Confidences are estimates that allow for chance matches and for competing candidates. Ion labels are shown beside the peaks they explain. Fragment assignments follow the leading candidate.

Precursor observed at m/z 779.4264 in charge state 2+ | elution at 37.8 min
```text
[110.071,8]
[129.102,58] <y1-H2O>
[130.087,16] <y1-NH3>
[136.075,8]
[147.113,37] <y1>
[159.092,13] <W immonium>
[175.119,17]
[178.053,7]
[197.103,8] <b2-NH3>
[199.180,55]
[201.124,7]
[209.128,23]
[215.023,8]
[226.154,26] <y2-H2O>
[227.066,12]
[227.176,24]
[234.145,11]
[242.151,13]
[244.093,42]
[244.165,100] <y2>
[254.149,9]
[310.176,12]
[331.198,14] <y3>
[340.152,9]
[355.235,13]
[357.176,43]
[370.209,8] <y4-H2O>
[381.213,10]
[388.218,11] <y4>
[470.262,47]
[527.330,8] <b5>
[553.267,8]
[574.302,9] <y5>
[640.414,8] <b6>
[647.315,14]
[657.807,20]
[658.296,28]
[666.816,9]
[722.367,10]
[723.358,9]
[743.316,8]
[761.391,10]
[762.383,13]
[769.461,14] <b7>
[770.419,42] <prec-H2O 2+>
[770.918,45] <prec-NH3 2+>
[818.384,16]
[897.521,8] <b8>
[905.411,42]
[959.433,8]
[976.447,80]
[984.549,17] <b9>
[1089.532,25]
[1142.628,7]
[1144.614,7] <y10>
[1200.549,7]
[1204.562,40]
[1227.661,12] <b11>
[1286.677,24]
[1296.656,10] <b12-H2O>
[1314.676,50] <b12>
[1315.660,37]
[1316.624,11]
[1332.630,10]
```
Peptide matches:
1. GRTVIIEQSWGSPK (prob. 99%)
Modified residues: none
Calculated monoisotopic mass: 1556.8311 Da
Precursor error: +4.6 ppm
Explained intensity: 39%
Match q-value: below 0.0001
Likely co-fragmented peptide: ILQDIASGNHEFSK/2 at m/z 779.89, with b2 227.176, y2 234.145, b3 355.235, y3 381.213, b4 470.262, y5 647.315, y7 818.384, y8 905.411, y9 976.447, y10 1089.532, y11 1204.562

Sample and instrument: Organism(s): Rattus norvegicus. The sample: material: cardiac mitochondria; treatment: ex vivo ischemia-reperfusion; medium: hyperglycemic Krebs-Henseleit buffer. Peptides were produced with trypsin as the protease. MS used: Q Exactive HF.